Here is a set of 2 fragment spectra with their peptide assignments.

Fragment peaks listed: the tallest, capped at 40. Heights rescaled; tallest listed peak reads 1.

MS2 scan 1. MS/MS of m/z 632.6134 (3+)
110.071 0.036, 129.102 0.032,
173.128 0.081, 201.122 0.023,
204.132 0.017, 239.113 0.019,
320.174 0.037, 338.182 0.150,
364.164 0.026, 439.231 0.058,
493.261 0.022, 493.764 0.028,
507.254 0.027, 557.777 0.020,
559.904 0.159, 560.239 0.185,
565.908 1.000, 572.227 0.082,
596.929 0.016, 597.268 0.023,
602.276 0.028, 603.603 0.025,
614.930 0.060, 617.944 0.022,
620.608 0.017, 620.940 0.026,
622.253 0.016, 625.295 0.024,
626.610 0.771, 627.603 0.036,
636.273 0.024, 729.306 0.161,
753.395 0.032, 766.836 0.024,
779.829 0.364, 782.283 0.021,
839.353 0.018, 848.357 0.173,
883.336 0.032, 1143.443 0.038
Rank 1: SIHTGEKPYTC[Carbamidomethyl]EEC[Carbamidomethyl]GK
Confidence: 0.99
Elemental formula: C78H122N22O29S2
Matched intensity: 84%
Fragment ions: imm H 110.071; y1-18 129.102; a2 173.128; b2 201.122; y2 204.132; internal HT 239.113; b3-18 320.174; b3 338.182; y3 364.164; b4 439.231; b9^2+ 507.254; b10^2+ 557.777; y14^3+ 565.908; y9^2+ 572.227; y15^3+ 603.603; y5 622.253; b6 625.295; p-18^3+ 626.610; y10^2+ 636.273; y12^2+ 729.306; b7 753.395; b13^2+ 766.836; y13^2+ 779.829; y6 782.283; y14-18^2+ 839.353; y14^2+ 848.357; y7 883.336; y9 1143.443

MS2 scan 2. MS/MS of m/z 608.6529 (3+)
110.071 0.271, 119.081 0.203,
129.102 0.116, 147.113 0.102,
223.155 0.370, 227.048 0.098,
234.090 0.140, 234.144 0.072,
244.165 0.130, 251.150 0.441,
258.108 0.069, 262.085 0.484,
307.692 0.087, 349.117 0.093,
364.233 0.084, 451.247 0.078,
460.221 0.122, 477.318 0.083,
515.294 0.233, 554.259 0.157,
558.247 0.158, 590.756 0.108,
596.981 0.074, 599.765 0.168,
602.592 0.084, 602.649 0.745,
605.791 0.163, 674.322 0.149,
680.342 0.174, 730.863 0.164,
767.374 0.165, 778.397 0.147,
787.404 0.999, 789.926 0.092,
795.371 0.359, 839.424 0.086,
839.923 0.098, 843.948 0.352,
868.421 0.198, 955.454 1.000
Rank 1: HIIIHTGEKPYLC[Carbamidomethyl]DK
Confidence: 0.99
Elemental formula: C82H130N22O23S
Matched intensity: 58%
Fragment ions: imm H 110.071; y1-18 129.102; y1 147.113; a2 223.155; b2 251.150; b5^2+ 307.692; b3 364.233; b8^2+ 451.247; b4 477.318; b9^2+ 515.294; p-18^3+ 602.649; y10^2+ 605.791; y11^2+ 674.322; y12^2+ 730.863; y13-18^2+ 778.397; y13^2+ 787.404; y6 795.371; b14^2+ 839.424; b14^2+ iso1 839.923; y14^2+ 843.948

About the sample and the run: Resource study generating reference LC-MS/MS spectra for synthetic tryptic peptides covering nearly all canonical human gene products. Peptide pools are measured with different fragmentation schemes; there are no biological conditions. The sample: run type: standard. Acquired with HCD fragmentation. Source: synthetic peptides.